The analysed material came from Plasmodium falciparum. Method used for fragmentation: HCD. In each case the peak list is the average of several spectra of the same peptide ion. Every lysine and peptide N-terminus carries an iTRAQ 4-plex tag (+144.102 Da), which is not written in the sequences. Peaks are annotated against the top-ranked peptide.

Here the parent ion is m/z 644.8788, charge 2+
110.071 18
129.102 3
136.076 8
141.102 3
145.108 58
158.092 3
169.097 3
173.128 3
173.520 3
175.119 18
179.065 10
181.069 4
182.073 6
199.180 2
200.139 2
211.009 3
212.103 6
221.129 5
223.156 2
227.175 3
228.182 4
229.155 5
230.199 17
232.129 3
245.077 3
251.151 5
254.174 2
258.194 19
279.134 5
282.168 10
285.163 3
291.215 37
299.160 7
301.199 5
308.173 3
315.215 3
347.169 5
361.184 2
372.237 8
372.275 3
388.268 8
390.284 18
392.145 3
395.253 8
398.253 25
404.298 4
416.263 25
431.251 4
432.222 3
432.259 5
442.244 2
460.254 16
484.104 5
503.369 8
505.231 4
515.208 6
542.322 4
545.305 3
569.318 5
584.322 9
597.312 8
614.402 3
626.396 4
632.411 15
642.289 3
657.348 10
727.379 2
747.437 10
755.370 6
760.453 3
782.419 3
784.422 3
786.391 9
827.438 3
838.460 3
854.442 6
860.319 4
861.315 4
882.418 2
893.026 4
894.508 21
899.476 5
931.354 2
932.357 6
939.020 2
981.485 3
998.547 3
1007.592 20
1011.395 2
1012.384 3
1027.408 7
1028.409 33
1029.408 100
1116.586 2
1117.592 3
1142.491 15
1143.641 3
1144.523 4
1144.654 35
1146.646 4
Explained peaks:
y1: 291.22
y2: 390.28
y3: 503.37
y4: 632.41
y5: 747.44
y6: 894.51
y7: 1007.59
b1: 282.17
b2: 395.25
b3: 542.32
b4: 657.35
b5: 786.39
b6: 899.48
b7: 998.55
y2-H2O: 372.28
y4-H2O: 614.40
a1: 254.17
int(FDE): 392.15
int(LFDE): 505.23
imm. H: 110.07
whole tag: 145.11
Suggested sequence: HLFDEIVK
Estimated confidence: secure
Calculated monoisotopic mass: 1287.7431 Da | Share of listed intensity explained: 31% | Bonds covered: 7 of 7